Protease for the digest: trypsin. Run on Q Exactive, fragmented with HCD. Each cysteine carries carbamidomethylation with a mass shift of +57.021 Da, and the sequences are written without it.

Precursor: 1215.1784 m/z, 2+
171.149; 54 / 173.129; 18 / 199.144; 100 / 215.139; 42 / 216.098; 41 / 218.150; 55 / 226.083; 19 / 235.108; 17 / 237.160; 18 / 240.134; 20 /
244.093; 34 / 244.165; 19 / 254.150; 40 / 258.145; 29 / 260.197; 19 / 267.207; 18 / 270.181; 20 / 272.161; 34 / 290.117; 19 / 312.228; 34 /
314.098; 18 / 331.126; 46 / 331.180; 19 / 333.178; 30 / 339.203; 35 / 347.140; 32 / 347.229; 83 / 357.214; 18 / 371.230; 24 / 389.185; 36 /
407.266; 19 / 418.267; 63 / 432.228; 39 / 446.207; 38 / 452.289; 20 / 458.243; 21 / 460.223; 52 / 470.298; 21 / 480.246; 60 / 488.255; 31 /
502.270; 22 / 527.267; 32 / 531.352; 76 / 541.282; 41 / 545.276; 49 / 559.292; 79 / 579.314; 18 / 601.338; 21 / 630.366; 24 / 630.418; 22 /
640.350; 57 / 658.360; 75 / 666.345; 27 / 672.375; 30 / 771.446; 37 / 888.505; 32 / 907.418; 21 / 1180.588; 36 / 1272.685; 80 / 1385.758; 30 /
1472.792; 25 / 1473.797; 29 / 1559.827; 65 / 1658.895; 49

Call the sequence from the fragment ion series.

Precursor: m/z 1215.1784; charge: 2+; neutral mass: 2428.342 Da.

The y ions, taken from the C-terminus, build up from water plus a proton (19.018):
y2 260.197: +241.179 = a gap that could be K + L/I
y3 347.229: +87.032 = S
y4 418.267: +71.038 = A
y5 531.352: +113.085 = L/I
y6 630.418: +99.066 = V
y8 888.505: +258.087 = a gap consistent with E + E
y 1272.685: +384.180 = an unassigned stretch
y 1385.758: +113.073 = L/I
y 1472.792: +87.034 = S
y 1559.827: +87.035 = S
y 1658.895: +99.068 = V
What is left from the last y ion to MH+: 770.45 = an unassigned stretch

Beginning at a proton (1.007), read the b ions from the N-terminus:
b2 199.144: +198.137 = a gap consistent with V + V
b3 312.228: +113.084 = L/I
b5 470.298: +158.070 = a gap that could be A + S, or G + T
b6 601.338: +131.040 = M
b7 658.360: +57.022 = G
b8 771.446: +113.086 = L/I

So far the sequence reads [198.137 Da]L[158.070 Da]MGLVSSL[384.180 Da][258.087 Da]VLAS[241.179 Da], with masses in place of the unread parts. Leu and Ile weigh the same, so both are written L.

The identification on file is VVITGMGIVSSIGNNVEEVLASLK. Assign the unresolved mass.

VV weighs 198.137, for the gap of 198.137.
TG weighs 158.069, for the gap of 158.070.
GNNV weighs 384.176, for the gap of 384.180.
EE weighs 258.085, for the gap of 258.087.
LK weighs 241.179, for the gap of 241.179.
The peptide's calculated mass is 2428.325 Da.

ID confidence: near certain
Annotated peaks: 199.144 (b(2)), 347.229 (y(3)), 1272.685 (y(12)), 531.352 (y(5)), 658.360 (b(7)), 1559.827 (y(15)), 418.267 (y(4)), 640.350 (b(7)-H2O), 171.149 (a(2)), 1658.895 (y(16)), 215.139 (int(IT)), 254.150 (int(ITG-H2O)), 771.446 (b(8)), 272.161 (int(ITG)), 312.228 (b(3)), 888.505 (y(8)), 347.140 (int(TGMG)), 1385.758 (y(13)), 1473.797 (y(14) iso1), 258.145 (int(SIG)), 1472.792 (y(14)), 630.366 (a(7)), 371.230 (int(VITG)), 630.418 (y(6)), 470.298 (b(5)), 601.338 (b(6)), 240.134 (int(SIG-H2O)), 452.289 (b(5)-H2O), 270.181 (int(GIV)), 260.197 (y(2)), 290.117 (int(TGM)), 357.214 (int(GIVS))